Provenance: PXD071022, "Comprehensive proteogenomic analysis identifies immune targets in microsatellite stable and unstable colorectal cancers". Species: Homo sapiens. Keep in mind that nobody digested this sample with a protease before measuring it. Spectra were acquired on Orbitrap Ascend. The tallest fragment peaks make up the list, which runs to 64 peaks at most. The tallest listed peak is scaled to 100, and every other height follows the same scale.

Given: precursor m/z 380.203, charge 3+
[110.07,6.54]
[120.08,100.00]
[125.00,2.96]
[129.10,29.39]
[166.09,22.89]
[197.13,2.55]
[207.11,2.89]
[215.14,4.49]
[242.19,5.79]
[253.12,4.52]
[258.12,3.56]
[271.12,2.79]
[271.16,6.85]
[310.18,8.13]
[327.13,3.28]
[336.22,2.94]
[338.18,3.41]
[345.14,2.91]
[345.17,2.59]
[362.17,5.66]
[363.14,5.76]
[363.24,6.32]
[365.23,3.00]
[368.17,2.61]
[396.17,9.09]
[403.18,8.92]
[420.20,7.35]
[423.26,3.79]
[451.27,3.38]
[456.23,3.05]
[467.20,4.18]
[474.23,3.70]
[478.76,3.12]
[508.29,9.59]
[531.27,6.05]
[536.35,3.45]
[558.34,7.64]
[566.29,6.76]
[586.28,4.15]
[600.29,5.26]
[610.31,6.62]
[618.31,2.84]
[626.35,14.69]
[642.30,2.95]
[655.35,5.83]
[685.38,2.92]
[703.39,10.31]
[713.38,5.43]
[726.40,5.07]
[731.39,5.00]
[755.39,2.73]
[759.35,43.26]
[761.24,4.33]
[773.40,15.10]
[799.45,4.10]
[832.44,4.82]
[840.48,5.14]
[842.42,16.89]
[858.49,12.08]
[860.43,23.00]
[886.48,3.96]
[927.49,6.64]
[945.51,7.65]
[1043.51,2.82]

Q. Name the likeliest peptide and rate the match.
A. MRDKLELSF
P(correct): 0.99

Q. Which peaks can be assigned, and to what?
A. y1 at 166.09, y2 at 253.12, b3 at 403.18, b4 at 531.27, b6 at 773.40, b7 at 886.48, b2-NH3 at 271.12, b5-H2O at 626.35, b6-H2O at 755.39, a7 at 858.49, Imm-F at 120.08